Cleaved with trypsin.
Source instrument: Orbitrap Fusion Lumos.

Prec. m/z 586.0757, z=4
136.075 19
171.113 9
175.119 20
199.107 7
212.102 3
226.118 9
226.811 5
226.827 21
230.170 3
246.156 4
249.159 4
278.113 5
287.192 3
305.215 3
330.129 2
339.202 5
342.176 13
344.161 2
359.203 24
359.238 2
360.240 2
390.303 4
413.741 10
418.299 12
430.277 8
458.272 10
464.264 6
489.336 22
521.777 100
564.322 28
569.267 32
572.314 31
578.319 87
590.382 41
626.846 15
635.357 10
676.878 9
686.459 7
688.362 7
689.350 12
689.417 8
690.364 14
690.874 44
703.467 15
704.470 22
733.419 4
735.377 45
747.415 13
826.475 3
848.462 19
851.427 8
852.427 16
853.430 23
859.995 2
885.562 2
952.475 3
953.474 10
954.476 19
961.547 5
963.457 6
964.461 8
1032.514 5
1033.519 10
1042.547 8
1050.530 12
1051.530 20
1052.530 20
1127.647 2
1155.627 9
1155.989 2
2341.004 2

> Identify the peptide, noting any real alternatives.
(+304.21)-AIAEHTDLPQILYNVPSR
Match confidence: high
Close rivals: none

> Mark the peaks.
mz,ion
136.075,Imm-Y
175.119,y1
226.118,internal PQ
278.113,internal YN
305.215,intact tag
339.202,internal LPQ
342.176,y3-NH3
359.203,y3
413.741,b5^2+
458.272,y4
464.264,b6^2+
489.336,b2
521.777,b7^2+
572.314,y5
578.319,b8^2+
626.846,b9^2+
689.417,b4
690.874,b10^2+
735.377,y6
747.415,b11^2+
826.475,b5
848.462,y7
961.547,y8
1042.547,b7
1155.627,b8
Probable second peptide in the scan: (+304.21)-LATLPTYEEAIAR/3 at m/z 584.67, with y2 246.156, y3 359.238, y4 430.277, b3 590.382, y6 688.362, b4 703.467, y7 851.427, y8 952.475